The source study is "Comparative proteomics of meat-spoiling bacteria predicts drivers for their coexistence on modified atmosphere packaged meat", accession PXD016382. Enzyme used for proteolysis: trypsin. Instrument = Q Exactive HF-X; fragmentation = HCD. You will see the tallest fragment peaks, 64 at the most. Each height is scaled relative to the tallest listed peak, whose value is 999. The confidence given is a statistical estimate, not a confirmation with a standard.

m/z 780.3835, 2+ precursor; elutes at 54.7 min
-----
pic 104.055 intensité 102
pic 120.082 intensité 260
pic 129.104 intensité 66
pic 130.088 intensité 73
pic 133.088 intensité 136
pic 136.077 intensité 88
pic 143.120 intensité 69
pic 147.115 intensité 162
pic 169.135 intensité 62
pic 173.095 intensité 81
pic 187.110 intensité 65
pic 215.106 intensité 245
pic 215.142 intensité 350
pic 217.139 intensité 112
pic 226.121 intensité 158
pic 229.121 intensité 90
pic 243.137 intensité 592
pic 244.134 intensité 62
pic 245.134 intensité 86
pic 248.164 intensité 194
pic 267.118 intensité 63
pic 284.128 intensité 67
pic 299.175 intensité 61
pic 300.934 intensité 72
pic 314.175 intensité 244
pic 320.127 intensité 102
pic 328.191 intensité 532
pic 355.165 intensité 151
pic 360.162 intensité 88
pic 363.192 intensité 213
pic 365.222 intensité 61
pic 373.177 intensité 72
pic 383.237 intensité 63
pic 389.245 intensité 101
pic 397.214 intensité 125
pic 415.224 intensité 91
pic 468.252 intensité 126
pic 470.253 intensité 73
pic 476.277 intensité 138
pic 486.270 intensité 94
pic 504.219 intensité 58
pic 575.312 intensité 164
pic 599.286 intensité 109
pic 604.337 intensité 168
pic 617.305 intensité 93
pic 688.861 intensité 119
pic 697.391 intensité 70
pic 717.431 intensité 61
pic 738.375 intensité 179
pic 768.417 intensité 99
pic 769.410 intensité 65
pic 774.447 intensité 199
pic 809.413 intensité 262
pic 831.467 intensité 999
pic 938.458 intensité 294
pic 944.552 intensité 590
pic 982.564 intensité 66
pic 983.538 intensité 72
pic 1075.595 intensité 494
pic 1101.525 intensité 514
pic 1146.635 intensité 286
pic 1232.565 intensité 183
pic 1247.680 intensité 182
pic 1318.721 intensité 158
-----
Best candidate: VDLMYEAYGELEK
Assignment confidence: fairly confident
Mods: none | Chemical formula: C70H106N14O24S | Monoisotopic mass: 1558.7225 Da | Precursor error: +19.2 ppm | Matched intensity: 28% | Backbone bonds with an ion: 9 of 12
Interpreted peaks:
-----
pic 104.055 intensité 102 imm M
pic 120.082 intensité 260 unassigned
pic 129.104 intensité 66 y1-H2O
pic 130.088 intensité 73 y1-NH3
pic 133.088 intensité 136 unassigned
pic 136.077 intensité 88 imm Y
pic 143.120 intensité 69 unassigned
pic 147.115 intensité 162 y1
pic 169.135 intensité 62 unassigned
pic 173.095 intensité 81 unassigned
pic 187.110 intensité 65 a2
pic 215.106 intensité 245 b2
pic 215.142 intensité 350 unassigned
pic 217.139 intensité 112 unassigned
pic 226.121 intensité 158 unassigned
pic 229.121 intensité 90 unassigned
pic 243.137 intensité 592 unassigned
pic 244.134 intensité 62 unassigned
pic 245.134 intensité 86 unassigned
pic 248.164 intensité 194 unassigned
pic 267.118 intensité 63 unassigned
pic 284.128 intensité 67 unassigned
pic 299.175 intensité 61 unassigned
pic 300.934 intensité 72 unassigned
pic 314.175 intensité 244 unassigned
pic 320.127 intensité 102 unassigned
pic 328.191 intensité 532 b3
pic 355.165 intensité 151 unassigned
pic 360.162 intensité 88 internal DLM
pic 363.192 intensité 213 unassigned
pic 365.222 intensité 61 unassigned
pic 373.177 intensité 72 unassigned
pic 383.237 intensité 63 unassigned
pic 389.245 intensité 101 y3
pic 397.214 intensité 125 unassigned
pic 415.224 intensité 91 unassigned
pic 468.252 intensité 126 unassigned
pic 470.253 intensité 73 unassigned
pic 476.277 intensité 138 unassigned
pic 486.270 intensité 94 unassigned
pic 504.219 intensité 58 unassigned
pic 575.312 intensité 164 y5
pic 599.286 intensité 109 unassigned
pic 604.337 intensité 168 unassigned
pic 617.305 intensité 93 unassigned
pic 688.861 intensité 119 unassigned
pic 697.391 intensité 70 unassigned
pic 717.431 intensité 61 unassigned
pic 738.375 intensité 179 y6
pic 768.417 intensité 99 unassigned
pic 769.410 intensité 65 unassigned
pic 774.447 intensité 199 unassigned
pic 809.413 intensité 262 y7
pic 831.467 intensité 999 unassigned
pic 938.458 intensité 294 y8
pic 944.552 intensité 590 unassigned
pic 982.564 intensité 66 unassigned
pic 983.538 intensité 72 unassigned
pic 1075.595 intensité 494 unassigned
pic 1101.525 intensité 514 y9
pic 1146.635 intensité 286 unassigned
pic 1232.565 intensité 183 y10
pic 1247.680 intensité 182 unassigned
pic 1318.721 intensité 158 unassigned
-----
Probably co-isolated: LEATAMLGGIQIDTK, 2+, precursor 780.93. Ions: b2 (243.137); y2 (248.164); b3 (314.175); y3 (363.192); b4 (415.224); y4 (476.277); y5 (604.337); b6 (617.305); y7 (774.447); y8 (831.467); y9 (944.552); y10 (1075.595); y11 (1146.635); y12 (1247.680); y13 (1318.721)